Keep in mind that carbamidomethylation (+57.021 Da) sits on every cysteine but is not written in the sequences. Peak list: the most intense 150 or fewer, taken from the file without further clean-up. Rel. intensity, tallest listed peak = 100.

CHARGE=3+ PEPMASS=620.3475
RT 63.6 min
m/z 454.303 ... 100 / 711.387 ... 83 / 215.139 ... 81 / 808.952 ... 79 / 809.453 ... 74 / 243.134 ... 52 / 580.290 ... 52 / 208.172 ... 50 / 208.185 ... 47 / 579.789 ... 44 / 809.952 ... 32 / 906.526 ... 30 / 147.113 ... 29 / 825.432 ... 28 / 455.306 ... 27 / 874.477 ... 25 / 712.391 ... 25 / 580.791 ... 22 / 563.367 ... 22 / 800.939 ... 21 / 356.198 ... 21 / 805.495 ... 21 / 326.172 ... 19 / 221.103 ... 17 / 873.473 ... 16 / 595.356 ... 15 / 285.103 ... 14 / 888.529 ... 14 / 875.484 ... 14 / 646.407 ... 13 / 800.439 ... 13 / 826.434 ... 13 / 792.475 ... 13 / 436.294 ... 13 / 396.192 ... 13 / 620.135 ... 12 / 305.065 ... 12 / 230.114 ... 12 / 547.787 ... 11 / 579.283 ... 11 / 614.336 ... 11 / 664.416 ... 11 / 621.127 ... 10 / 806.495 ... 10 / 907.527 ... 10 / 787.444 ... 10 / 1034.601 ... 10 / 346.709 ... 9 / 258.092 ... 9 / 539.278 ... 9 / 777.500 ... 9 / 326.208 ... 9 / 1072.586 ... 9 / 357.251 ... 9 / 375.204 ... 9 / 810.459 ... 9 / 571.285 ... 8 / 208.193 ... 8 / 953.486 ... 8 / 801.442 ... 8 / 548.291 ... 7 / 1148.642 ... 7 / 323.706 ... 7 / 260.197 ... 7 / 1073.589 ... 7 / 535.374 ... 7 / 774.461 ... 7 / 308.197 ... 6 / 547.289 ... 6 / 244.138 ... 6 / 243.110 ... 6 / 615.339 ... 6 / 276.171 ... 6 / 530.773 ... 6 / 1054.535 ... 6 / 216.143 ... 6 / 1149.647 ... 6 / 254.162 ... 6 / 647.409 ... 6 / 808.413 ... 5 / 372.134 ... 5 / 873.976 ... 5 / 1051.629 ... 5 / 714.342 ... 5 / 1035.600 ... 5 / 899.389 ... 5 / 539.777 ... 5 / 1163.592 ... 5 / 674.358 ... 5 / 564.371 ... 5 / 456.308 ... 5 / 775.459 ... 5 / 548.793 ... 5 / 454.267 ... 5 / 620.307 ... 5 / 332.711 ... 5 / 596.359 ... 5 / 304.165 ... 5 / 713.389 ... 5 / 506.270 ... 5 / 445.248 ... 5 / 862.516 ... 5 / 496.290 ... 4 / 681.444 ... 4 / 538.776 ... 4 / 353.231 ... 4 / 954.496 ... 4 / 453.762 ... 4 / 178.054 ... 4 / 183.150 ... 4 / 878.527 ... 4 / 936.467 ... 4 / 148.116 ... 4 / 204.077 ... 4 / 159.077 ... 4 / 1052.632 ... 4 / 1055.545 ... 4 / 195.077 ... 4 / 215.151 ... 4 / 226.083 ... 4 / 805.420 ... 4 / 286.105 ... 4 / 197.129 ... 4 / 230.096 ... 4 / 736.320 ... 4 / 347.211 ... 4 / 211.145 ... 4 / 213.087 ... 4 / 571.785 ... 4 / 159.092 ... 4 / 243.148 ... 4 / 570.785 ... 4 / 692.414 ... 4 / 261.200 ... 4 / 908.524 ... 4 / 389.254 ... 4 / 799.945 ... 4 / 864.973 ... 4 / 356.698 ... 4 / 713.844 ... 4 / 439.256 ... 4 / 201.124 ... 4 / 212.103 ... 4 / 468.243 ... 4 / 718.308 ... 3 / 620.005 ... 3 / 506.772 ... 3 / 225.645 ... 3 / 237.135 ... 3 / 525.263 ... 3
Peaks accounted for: 147.113 y1 +K, 260.197 y2 +L, 357.251 y3 +P, 454.303 y4 +P, 614.336 y5 +C, 711.387 y6 +P, 356.198 y6²⁺, 825.432 y7 +N, 953.486 y8 +Q, 1054.535 y9 +T, 808.952 y14²⁺, 873.473 y15²⁺ +E, 243.134 b2 +IE, 496.290 b4 +PR, 595.356 b5 +V, 692.414 b6 +P, 346.709 b6²⁺, 805.495 b7 +I, 1034.601 b9 +TQ, 1148.642 b10 +N, 436.294 y4-H2O, 936.467 y8-NH3, 799.945 y14-H2O²⁺, 800.439 y14-NH3²⁺, 888.529 b8-H2O, 215.139 a2, 664.416 a6, 777.500 a7, 183.150 int. PI-CO, 197.129 int. VP, 211.145 int. PI, 212.103 int. NP, 230.096 int. PC-CO, 230.114 int. TQ, 243.110 int. QN, 254.162 int. PR, 258.092 int. PC, 308.197 int. PPL, 353.231 int. PRV, 372.134 int. NPC, 563.367 int. PRVPI, 148.116 y1 13C, 216.143 a2 13C, 244.138 b2 13C, 347.211 b6²⁺ 13C, 356.698 y6²⁺ 13C, 455.306 y4 13C, 456.308 y4 13C2, 564.371 int. PRVPI 13C, 596.359 b5 13C, 615.339 y5 13C, 712.391 y6 13C, 713.389 y6 13C2, 800.939 y14-NH3²⁺ 13C, 801.442 y14-NH3²⁺ 13C2, 806.495 b7 13C, 809.453 y14²⁺ 13C, 809.952 y14²⁺ 13C2, 810.459 y14²⁺ 13C3, 826.434 y7 13C, 873.976 y15²⁺ 13C, 954.496 y8 13C, 1035.600 b9 13C, 1055.545 y9 13C, 1149.647 b10 13C
Candidate: IEPRVPITQNPCPPLK [0.99]
Modified residues: only the fixed ones; Formula: C83H139N23O23S; Mass error: +3.9 ppm; Measured neutral mass: 1858.021 Da

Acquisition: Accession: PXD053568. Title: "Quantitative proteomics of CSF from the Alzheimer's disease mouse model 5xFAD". The sample derives from Mus musculus. The sample: material: cerebrospinal fluid. Peptides were generated by digestion with trypsin. Mass spectrometer: Q Exactive HF. Fragmentation method: HCD.